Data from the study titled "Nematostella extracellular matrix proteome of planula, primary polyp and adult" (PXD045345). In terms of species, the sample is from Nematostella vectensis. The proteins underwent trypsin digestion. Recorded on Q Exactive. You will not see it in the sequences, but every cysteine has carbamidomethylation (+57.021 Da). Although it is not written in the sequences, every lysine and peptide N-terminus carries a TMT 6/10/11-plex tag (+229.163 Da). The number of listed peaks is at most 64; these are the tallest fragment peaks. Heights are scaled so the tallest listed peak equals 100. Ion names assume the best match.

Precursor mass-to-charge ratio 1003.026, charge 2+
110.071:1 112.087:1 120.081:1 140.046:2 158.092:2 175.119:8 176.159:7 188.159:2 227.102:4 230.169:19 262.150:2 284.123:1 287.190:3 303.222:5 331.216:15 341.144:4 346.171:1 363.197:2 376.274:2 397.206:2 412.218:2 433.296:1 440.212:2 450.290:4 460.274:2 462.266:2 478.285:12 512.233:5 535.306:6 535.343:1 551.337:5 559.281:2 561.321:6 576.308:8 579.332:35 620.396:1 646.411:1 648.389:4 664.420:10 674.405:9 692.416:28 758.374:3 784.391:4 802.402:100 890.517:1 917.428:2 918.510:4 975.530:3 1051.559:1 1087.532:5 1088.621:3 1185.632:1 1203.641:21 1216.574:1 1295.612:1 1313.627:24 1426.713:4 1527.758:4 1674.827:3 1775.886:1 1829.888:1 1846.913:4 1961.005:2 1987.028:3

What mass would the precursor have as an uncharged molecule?
Take the m/z, subtract 1.00728, multiply what remains by 2, and you get 2004.037 Da.

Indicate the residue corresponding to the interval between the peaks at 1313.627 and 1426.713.
Spacing 113.086 -> leucine or isoleucine (L/I), residue mass 113.084.

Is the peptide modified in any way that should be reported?
No modifications to list.

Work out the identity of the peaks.
175.119 y1 +R, 262.150 y2 +S, 363.197 y3 +T, 462.266 y4 +V, 576.308 y5 +N, 802.402 y7 +PE, 917.428 y8 +D, 1087.532 y10 +GI, 1216.574 y11 +E, 1313.627 y12 +P, 1426.713 y13 +L, 1527.758 y14 +T, 1674.827 y15 +F, 331.216 b1 +T, 478.285 b2 +F, 579.332 b3 +T, 692.416 b4 +L, 918.510 b6 +PE, 975.530 b7 +G, 1088.621 b8 +I, 1203.641 b9 +D, 158.092 y1-NH3, 346.171 y3-NH3, 559.281 y5-NH3, 784.391 y7-H2O, 1295.612 y12-H2O, 460.274 b2-H2O, 561.321 b3-H2O, 674.405 b4-H2O, 1185.632 b9-H2O, 303.222 a1, 450.290 a2, 551.337 a3, 664.420 a4, 890.517 a6, 227.102 int. PE, 284.123 int. PEG, 341.144 int. PEN, 397.206 int. LPEG, 440.212 int. PENV, 512.233 int. PEGID, 112.087 imm. R-NH3, 120.081 imm. F, 230.169 whole tag

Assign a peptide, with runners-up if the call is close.
- TFTLPEGIDPENVTSR, secure, 99%